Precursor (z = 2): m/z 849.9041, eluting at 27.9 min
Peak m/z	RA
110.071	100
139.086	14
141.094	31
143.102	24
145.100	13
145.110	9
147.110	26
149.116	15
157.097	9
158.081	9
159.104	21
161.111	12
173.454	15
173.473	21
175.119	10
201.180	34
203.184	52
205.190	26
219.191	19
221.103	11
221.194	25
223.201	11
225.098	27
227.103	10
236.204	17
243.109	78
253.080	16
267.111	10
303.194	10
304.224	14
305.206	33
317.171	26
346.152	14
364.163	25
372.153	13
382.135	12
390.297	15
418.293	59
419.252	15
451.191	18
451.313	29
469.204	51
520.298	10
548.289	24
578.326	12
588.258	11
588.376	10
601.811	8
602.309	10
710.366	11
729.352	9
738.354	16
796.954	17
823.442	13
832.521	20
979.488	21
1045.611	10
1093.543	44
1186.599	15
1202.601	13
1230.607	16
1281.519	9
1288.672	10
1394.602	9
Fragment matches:
m/z 110.071: Imm-H
m/z 243.109: y2
m/z 418.293: b1
m/z 469.204: y4
m/z 1093.543: b6
m/z 225.098: y2-H2O
m/z 364.163: internal-HPE
m/z 979.488: b5
m/z 451.191: y4-H2O
m/z 1230.607: b7
m/z 738.354: b3
m/z 390.297: a1
m/z 346.152: internal-HPE-H2O
m/z 372.153: y3
m/z 1202.601: a7
m/z 578.326: b2
m/z 588.258: y5-H2O
m/z 710.366: a3
m/z 1281.519: y10
ID: (+304.21)-IC(+57.02)C(+57.02)LQNHPEHS
Certainty: 99%
Lower-ranked matches: none found
Modified residues: an iTRAQ 8-plex tag on the N-terminus, carbamidomethylation on C2 and carbamidomethylation on C3 | Order not shown by the fragments: L4-Q5, H10-S11

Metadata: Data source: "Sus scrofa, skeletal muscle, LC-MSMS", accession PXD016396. The material is from Sus scrofa domesticus. Recorded for this sample: run type: fraction series; strain: Duroc x Landrace x Large White crossbred; material: longissimus dorsi skeletal muscle; multiplexed diets: control (1.31% lysine), lysine deficiency (0.83% lysine), lysine rescue, pooled reference; fraction: 12. The protease used was trypsin. The peptide ions were fragmented by HCD; the mass spectrometer was Orbitrap Fusion.